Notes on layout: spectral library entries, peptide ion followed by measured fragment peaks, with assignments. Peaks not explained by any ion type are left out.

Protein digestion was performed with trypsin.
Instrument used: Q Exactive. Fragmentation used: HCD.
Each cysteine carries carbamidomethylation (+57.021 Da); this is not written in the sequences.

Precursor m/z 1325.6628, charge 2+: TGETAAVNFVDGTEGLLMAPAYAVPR
244.1299 0.12 [TAA internal]
255.1459 0.09 [y2-17]
270.1091 0.10 [b3-18]
272.1726 0.56 [y2]
288.1197 0.18 [b3]
359.1555 0.06 [GETA internal]
361.1891 0.07 [VNF internal]
371.1577 0.09 [b4-18]
371.2404 0.14 [y3]
389.1678 0.08 [b4]
403.1996 0.10 [APAY internal]
442.1954 0.12 [b5-18]
442.2787 0.15 [y4]
460.2053 0.09 [b5]
502.2708 0.09 [PAYAV internal]
513.2319 0.35 [b6-18]
531.2405 0.19 [b6]
605.3461 0.10 [y5]
612.3000 0.13 [b7-18]
630.3123 0.12 [b7]
727.3303 0.10 [b8-17]
773.4334 1.00 [y7]
844.4702 0.52 [y8]
891.4224 0.10 [b9]
975.5106 0.36 [y9]
1088.5951 0.31 [y10]
1258.7029 0.28 [y12]
1387.7441 0.15 [y13]
1488.7964 0.07 [y14]
1545.8148 0.36 [y15]
1660.8438 0.29 [y16]
1759.9099 0.15 [y17]
1906.9861 0.08 [y18]
Match probability: 99%

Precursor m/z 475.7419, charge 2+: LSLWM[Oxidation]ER
86.0963 0.71 [Imm-L/I]
104.0528 0.05 [Imm-M]
159.0916 0.06 [Imm-W]
173.1283 1.00 [a2]
175.1189 0.03 [y1]
201.1232 0.29 [b2]
419.2029 0.07 [y6^2+]
620.2507 0.01 [y4-17]
637.2754 0.20 [y4]
750.3593 0.09 [y5]
Match probability: 95%

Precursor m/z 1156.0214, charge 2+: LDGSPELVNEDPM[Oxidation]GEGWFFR
175.1198 0.16 [y1]
201.1242 0.06 [a2]
229.1194 0.12 [b2]
286.1410 0.06 [b3]
296.1248 0.05 [SPE-18 internal]
314.1352 0.06 [SPE internal]
322.1882 0.11 [y2]
340.1881 0.64 [PEL internal]
355.1626 0.07 [b4-18]
371.1583 0.05 [GSPE internal]
373.1743 0.06 [b4]
439.2583 0.13 [PELV internal]
469.2575 0.14 [y3]
581.2578 0.10 [b6-18]
599.2675 0.10 [b6]
655.3387 0.05 [y4]
694.3441 0.06 [b7-18]
712.3588 0.31 [b7]
898.4248 0.14 [y7]
1078.5144 1.00 [y9-64]
1142.5127 0.45 [y9]
1193.5431 0.12 [y10-64]
1257.5394 0.07 [y10]
1322.5875 0.06 [y11-64]
1436.6299 0.25 [y12-64]
1500.6278 0.11 [y12]
1535.6992 0.11 [y13-64]
Match probability: 99%

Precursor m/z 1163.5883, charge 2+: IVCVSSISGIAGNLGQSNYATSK
185.1655 0.32 [a2]
201.1238 0.20 [SI internal]
213.1602 0.39 [b2]
232.1122 0.40 [VC-28 internal]
234.1457 0.32 [y2]
260.1069 0.62 [VC internal]
329.1289 0.23 [CVS-18 internal]
335.1946 0.31 [y3]
347.1388 0.43 [CVS internal]
359.1751 0.19 [VCV internal]
373.1913 1.00 [b3]
406.2307 0.40 [y4]
472.2604 0.17 [b4]
569.2960 0.20 [y5]
628.3156 0.22 [b6-18]
683.3371 0.18 [y6]
770.3702 0.36 [y7]
955.4499 0.50 [y9]
1068.5332 0.22 [y10]
1239.6063 0.42 [y12]
1310.6348 0.43 [y13]
1567.7676 0.35 [y16]
Match probability: 99%